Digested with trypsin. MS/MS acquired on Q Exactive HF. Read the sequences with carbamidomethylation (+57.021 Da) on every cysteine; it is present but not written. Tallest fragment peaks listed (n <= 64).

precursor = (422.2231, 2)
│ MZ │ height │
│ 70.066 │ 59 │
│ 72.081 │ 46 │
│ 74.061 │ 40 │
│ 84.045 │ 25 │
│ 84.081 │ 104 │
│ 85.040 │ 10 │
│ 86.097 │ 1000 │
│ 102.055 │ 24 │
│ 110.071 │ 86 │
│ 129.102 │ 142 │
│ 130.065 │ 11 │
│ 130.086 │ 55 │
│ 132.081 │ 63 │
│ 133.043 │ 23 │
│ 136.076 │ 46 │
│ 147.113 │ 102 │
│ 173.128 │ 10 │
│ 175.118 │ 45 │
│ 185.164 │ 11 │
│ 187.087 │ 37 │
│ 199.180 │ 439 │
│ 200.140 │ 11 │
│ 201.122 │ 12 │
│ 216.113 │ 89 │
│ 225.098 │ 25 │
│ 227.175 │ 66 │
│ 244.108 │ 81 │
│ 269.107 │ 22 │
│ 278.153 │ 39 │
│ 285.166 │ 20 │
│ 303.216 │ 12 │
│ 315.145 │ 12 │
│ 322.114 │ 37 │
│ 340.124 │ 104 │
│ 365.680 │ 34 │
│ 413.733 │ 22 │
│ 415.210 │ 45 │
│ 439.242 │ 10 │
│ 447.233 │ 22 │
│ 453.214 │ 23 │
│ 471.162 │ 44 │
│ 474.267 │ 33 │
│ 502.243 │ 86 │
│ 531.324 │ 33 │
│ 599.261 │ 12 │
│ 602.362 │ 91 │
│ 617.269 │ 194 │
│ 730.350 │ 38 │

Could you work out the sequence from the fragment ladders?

The precursor ion (m/z 422.2231, charge 2+) has a neutral mass of 842.432 Da.

y ions read from the C-terminal end; the starting point is water plus a proton (19.018):
y1 147.113: +128.095 = K
y2 278.153: +131.040 = M
y3 415.210: +137.057 = H
y4 502.243: +87.033 = S
y5 617.269: +115.026 = D
y6 730.350: +113.081 = L/I
Gap from the last y ion to MH+: 113.09 = L/I

The sequence assigned to this spectrum is LLDSHMK, and its computed mass is 842.432 Da. The masses do not tell L from I, so that choice is not read from the ladders.

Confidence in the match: confident
Assigned peaks: y1 = 147.11, y2 = 278.15, y3 = 415.21, y4 = 502.24, y5 = 617.27, y6 = 730.35, y6^2 = 365.68, b2 = 227.18, y1-H2O = 129.10, y1-NH3 = 130.09, y5-H2O = 599.26, a2 = 199.18, internal SH = 225.10, internal HM = 269.11, internal DSH-H2O = 322.11, internal DSH = 340.12, internal DSHM = 471.16, imm(K-NH3) = 84.08, imm(L/I) = 86.10, imm(H) = 110.07